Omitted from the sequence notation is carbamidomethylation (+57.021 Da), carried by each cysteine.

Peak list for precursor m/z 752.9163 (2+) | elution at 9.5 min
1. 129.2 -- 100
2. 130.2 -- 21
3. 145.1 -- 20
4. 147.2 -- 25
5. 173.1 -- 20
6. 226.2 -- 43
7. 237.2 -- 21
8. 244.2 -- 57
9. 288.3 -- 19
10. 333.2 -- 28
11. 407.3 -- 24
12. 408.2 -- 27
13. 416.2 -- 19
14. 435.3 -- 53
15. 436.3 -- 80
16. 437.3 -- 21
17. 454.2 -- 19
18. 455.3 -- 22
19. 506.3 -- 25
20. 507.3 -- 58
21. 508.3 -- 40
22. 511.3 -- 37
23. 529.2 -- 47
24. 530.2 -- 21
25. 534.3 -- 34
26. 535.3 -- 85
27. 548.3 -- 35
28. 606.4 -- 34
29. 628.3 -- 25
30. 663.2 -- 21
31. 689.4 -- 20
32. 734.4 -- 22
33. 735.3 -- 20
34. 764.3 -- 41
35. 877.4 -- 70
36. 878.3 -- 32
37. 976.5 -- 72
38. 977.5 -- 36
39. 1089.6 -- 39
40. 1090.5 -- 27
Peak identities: y1 +K = 147.2, y3 +GE = 333.2, y5 +SK = 548.3, y6 +D = 663.2, y7 +T = 764.3, y8 +L = 877.4, y9 +V = 976.5, y10 +L = 1089.6, b2 +TA = 173.1, b4 +DK = 416.2, b5 +L = 529.2, b6 +V = 628.3, b5-H2O = 511.3, a2 = 145.1, y8 iso1 = 878.3, y9 iso1 = 977.5, y10 iso1 = 1090.5
Top hit: TADKLVLTDSKGEK
Certainty: 0.99
PTMs: none
Chemical formula: C64H113N17O24
Monoisotopic mass: 1503.8144 Da
Neutral mass: 1503.818 Da
Order taken from the database: T1-A2, D3-K4, S10-K11, G12-E13

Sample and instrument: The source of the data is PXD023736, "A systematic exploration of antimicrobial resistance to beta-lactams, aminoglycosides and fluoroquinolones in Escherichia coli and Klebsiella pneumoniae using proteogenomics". Biological source: Escherichia coli. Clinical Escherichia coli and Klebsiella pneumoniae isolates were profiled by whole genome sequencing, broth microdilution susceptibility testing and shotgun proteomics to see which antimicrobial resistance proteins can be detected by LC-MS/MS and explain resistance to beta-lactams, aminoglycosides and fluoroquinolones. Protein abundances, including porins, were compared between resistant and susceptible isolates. Proteins were digested with trypsin. Run on Orbitrap Fusion Lumos, fragmented with HCD. Fragments were measured at unit resolution, so match them within 0.5 m/z.